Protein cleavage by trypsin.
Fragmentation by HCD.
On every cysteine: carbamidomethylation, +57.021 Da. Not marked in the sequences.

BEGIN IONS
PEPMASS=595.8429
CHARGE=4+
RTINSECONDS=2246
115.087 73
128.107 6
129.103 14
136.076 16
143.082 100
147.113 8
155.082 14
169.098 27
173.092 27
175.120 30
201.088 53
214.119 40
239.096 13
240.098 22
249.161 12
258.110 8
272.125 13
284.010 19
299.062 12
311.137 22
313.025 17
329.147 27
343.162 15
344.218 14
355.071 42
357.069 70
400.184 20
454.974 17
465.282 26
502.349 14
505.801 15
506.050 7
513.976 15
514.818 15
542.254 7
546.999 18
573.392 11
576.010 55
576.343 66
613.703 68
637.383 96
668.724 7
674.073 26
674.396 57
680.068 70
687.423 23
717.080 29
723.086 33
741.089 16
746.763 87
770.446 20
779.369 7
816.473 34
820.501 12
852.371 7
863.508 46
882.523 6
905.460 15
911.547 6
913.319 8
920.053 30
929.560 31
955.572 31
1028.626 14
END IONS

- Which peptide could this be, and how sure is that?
  AAAEQAISVRQQVVLENAAKKR
ID confidence: 99%
Competing matches: none

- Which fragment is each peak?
  175.120 is y1, 502.349 is y4, 687.423 is y6, 344.218 is y6(2+), 816.473 is y7, 929.560 is y8, 465.282 is y8(2+), 1028.626 is y9, 514.818 is y9(2+), 513.976 is y13(3+), 546.999 is y14(3+), 863.508 is y15(2+), 576.010 is y15(3+), 920.053 is y16(2+), 613.703 is y16(3+), 955.572 is y17(2+), 637.383 is y17(3+), 680.068 is y18(3+), 723.086 is y19(3+), 746.763 is y20(3+), 143.082 is b2, 214.119 is b3, 343.162 is b4, 542.254 is b6, 911.547 is y8-H2O, 115.087 is a2, 173.092 is int. AE-CO, 201.088 is int. AE, 240.098 is int. EQ-H2O, 258.110 is int. EQ, 272.125 is int. AAE, 311.137 is int. AEQ-H2O, 329.147 is int. AEQ, 400.184 is int. AAEQ, 576.343 is y15(3+) isotope

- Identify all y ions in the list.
  y1, y4, y6, y7, y8, y9, y13, y14, y15, y16, y17, y18, y19 and y20.

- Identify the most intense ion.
  Peak at m/z 143.082, assigned b2: the first 2 residues (AA), charge 1+.

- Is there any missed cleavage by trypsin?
  Yes; the enzyme missed 3, after R10, K20 and K21.